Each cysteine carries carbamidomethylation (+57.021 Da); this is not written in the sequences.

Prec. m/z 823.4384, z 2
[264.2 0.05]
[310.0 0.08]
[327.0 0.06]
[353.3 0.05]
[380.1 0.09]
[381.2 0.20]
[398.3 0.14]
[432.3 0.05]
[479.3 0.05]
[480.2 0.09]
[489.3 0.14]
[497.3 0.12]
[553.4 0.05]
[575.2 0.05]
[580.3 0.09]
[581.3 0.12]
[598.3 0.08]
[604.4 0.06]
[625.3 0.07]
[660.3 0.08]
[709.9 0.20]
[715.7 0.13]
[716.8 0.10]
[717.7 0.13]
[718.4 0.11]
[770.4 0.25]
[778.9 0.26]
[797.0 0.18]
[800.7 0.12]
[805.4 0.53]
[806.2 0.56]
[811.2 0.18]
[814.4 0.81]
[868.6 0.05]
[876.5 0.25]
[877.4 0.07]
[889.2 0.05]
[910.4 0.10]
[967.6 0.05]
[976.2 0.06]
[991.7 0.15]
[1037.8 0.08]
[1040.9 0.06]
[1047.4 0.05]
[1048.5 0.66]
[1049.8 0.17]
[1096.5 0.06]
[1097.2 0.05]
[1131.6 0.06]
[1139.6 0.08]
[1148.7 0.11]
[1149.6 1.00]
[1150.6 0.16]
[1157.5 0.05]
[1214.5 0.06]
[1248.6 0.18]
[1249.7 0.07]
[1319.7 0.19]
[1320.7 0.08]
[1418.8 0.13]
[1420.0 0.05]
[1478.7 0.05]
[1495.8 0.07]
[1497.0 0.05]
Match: QVVAVTGDGTNDGPALK(+4)
Conf.: 0.99
Modified residues: a SILAC label on K17
Monoisotopic mass: 1644.8621 Da
Precursor neutral mass: 1644.862 Da
Assignments: 264.2 is y2, 380.1 is b4-H2O, 381.2 is b4-NH3, 398.3 is b4, 432.3 is y4, 479.3 is b5-H2O, 480.2 is b5-NH3, 489.3 is y5, 497.3 is b5, 575.2 is y12(2+), 580.3 is b6-H2O, 581.3 is b6-NH3, 598.3 is b6, 604.4 is y6, 660.3 is y14(2+), 709.9 is y15(2+), 718.4 is y7, 770.4 is b8, 814.4 is parent-H2O(2+), 876.5 is y9, 877.4 is y9 13C, 910.4 is b10-H2O, 991.7 is y10, 1048.5 is y11, 1131.6 is y12-H2O, 1139.6 is b12-H2O, 1149.6 is y12, 1150.6 is y12 13C, 1157.5 is b12, 1214.5 is b13, 1248.6 is y13, 1249.7 is y13 13C, 1319.7 is y14, 1320.7 is y14 13C, 1418.8 is y15, 1420.0 is y15 13C, 1478.7 is b16-NH3, 1495.8 is b16, 1497.0 is b16 13C

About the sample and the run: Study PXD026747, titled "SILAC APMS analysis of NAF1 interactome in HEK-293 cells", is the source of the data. Organism: Homo sapiens. Conditions of this sample: strain: Flp-In T-REx 293; material: cells; time: 3 h induction. Peptides were generated by digestion with trypsin. MS/MS acquired on LTQ Orbitrap Elite. MS2 resolution: low (0.5 m/z tolerance).